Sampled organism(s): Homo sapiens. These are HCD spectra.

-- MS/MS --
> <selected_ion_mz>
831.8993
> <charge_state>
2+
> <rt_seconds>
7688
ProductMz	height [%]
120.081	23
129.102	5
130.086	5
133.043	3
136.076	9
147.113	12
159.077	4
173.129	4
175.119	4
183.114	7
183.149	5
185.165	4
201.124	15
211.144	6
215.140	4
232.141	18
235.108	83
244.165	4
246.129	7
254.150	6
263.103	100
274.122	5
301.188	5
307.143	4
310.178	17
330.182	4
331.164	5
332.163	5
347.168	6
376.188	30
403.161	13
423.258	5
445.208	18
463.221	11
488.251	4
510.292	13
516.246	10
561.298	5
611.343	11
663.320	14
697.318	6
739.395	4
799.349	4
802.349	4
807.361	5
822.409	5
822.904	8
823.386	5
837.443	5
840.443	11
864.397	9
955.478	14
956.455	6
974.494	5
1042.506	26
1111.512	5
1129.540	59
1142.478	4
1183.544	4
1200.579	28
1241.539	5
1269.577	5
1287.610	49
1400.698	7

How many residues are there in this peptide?
The peptide is 15 residues long.

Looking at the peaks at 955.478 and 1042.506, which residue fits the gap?
The residue mass of serine (S) is 87.032, which matches the gap of 87.028.

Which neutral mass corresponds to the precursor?
1661.784 Da, obtained as 2 × (m/z − 1.00728).

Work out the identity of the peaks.
y1 at 147.113, y2 at 310.178, y3 at 423.258, y4 at 510.292, y5 at 611.343, y6 at 739.395, y7 at 840.443, y8 at 955.478, y9 at 1042.506, y10 at 1129.540, y11 at 1200.579, y12 at 1287.610, y13 at 1400.698, b2 at 263.103, b3 at 376.188, b4 at 463.221, y1-H2O at 129.102, y1-NH3 at 130.086, y11-NH3 at 1183.544, b4-H2O at 445.208, b5-H2O at 516.246, a2 at 235.108, prec-H2O^2 at 822.904, prec-NH3^2 at 823.386, internal-SA at 159.077, internal-LS-CO at 173.129, internal-LS-H2O at 183.114, internal-LS at 201.124, internal-TQT at 331.164, imm. F at 120.081, imm. Y at 136.076

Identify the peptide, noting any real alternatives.
DFLSASSDTQTSLYK (0.99)

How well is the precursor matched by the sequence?
m/z calculated: 831.8965. Resulting error: +3.4 ppm.

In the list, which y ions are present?
y1, y2, y3, y4, y5, y6, y7, y8, y9, y10, y11, y12 and y13.

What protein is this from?
Hydroxymethylglutaryl-CoA synthase, mitochondrial (HMGCS2, P54868), residues 319 to 333.